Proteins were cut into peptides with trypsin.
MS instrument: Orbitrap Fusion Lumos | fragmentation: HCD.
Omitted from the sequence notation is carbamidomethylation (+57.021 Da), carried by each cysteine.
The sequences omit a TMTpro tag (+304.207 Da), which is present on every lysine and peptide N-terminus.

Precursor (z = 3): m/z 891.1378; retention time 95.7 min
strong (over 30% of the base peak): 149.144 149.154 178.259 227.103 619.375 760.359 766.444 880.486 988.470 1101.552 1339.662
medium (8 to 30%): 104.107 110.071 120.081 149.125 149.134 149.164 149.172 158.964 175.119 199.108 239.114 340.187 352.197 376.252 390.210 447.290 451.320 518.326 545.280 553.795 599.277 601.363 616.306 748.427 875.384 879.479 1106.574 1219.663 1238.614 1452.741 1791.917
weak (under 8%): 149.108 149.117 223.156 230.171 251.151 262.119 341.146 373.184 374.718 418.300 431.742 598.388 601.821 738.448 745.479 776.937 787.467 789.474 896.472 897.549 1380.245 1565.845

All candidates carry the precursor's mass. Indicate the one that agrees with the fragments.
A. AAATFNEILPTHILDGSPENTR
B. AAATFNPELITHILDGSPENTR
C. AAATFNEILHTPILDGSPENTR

B

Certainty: confident
Peaks accounted for:
mz,ion
175.119,y1
390.210,y3
616.306,y5
760.359,y7
875.384,y8
988.470,y9
1101.552,y10
1238.614,y11
1339.662,y12
1452.741,y13
1791.917,y16
896.472,y16(2+)
376.252,b1
447.290,b2
518.326,b3
619.375,b4
766.444,b5
880.486,b6
1106.574,b8
1219.663,b9
373.184,y3-NH3
599.277,y5-NH3
601.363,b4-H2O
748.427,b5-H2O
738.448,a5
199.108,internal PE-CO
223.156,internal HI-CO
227.103,internal PE
239.114,internal TH
251.151,internal HI
262.119,internal FN
340.187,internal PEL
341.146,internal NPE
352.197,internal ITH
110.071,Imm-H
120.081,Imm-F